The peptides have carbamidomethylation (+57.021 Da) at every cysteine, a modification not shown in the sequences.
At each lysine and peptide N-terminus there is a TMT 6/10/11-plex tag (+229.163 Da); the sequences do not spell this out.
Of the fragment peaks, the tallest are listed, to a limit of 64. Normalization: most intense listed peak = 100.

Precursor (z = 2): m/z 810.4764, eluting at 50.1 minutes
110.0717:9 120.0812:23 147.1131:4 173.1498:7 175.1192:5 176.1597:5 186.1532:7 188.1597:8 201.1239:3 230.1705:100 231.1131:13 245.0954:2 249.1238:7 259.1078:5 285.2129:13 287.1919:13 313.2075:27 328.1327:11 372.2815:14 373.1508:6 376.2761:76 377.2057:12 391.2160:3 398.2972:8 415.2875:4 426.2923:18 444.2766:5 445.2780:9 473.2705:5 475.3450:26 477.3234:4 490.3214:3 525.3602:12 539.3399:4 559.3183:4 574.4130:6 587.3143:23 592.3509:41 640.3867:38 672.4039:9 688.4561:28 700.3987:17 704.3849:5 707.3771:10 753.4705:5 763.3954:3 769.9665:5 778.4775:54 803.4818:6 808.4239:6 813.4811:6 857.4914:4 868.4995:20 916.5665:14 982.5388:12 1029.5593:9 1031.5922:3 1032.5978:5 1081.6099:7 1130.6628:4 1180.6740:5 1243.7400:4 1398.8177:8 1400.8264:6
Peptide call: M(ox)IVDLDNVVK (99%)
Modifications: oxidation on M1; Precursor mass error: +0.8 ppm; Intensity explained: 54%; Cleavages seen: 9 of 9; Taxon: Mus musculus; Observed mass: 1618.938 Da; Order taken from the database: none
Annotation: [(230.1705, "whole tag"), (376.2761, "y1"), (778.4775, "p-CH4SO²⁺"), (640.3867, "b4-CH4SO"), (688.4561, "y4"), (475.3450, "y2"), (868.4995, "b6-CH4SO"), (426.2923, "b2-CH4SO"), (916.5665, "y6"), (525.3602, "b3-CH4SO"), (377.2057, "b1"), (982.5388, "b7-CH4SO"), (1081.6099, "b8-CH4SO"), (803.4818, "y5"), (574.4130, "y3"), (704.3849, "b4"), (1180.6740, "b9-CH4SO"), (753.4705, "b5-CH4SO"), (1130.6628, "y8"), (1243.7400, "y9"), (1031.5922, "y7")]

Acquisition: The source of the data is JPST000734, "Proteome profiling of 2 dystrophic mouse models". The specimen is from Mus musculus. Recorded for this sample: strain: C57BL/6 background; material: tibialis anterior muscle; health: mixed: healthy and Duchenne muscular dystrophy models; time: 80 weeks of age; multiplexed genotypes: wild type, mdx, mdx52 (3 mice each); fraction: IEF fraction 33. The peptides result from digestion with trypsin. Instrument: Q Exactive (fragmentation by HCD).